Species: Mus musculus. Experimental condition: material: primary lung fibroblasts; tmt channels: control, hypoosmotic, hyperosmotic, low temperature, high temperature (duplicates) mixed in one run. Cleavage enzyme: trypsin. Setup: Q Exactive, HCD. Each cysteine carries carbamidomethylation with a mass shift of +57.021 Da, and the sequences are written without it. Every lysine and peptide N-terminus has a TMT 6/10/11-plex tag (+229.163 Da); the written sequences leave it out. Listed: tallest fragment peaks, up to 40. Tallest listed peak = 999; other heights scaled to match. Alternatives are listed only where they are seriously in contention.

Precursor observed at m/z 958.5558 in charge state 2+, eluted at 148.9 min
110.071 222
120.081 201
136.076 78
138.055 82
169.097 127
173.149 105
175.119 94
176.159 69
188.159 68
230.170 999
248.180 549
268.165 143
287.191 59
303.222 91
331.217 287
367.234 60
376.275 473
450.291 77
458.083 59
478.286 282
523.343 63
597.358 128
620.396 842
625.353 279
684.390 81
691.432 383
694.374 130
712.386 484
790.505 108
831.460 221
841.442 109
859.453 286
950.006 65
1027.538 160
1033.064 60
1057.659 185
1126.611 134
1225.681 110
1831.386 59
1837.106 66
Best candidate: TFFSFPAVVAPFK 99%
Calculated mass: 1915.1013 Da
Bond coverage: 11 of 12
Species: Mus musculus
Precursor neutral mass: 1915.097 Da
Residues whose order the peaks leave open: P6-A7
Peak identities:
110.071 222 ?
120.081 201 immonium F
136.076 78 ?
138.055 82 ?
169.097 127 internal PA
173.149 105 ?
175.119 94 ?
176.159 69 ?
188.159 68 ?
230.170 999 tag ion
248.180 549 ?
268.165 143 internal PAV
287.191 59 ?
303.222 91 a1
331.217 287 b1
367.234 60 internal PAVV
376.275 473 y1
450.291 77 a2
458.083 59 ?
478.286 282 b2
523.343 63 y2
597.358 128 a3
620.396 842 y3
625.353 279 b3
684.390 81 a4
691.432 383 y4
694.374 130 b4-H2O
712.386 484 b4
790.505 108 y5
831.460 221 a5
841.442 109 b5-H2O
859.453 286 b5
950.006 65 ?
1027.538 160 b7
1033.064 60 ?
1057.659 185 y8
1126.611 134 b8
1225.681 110 b9
1831.386 59 ?
1837.106 66 ?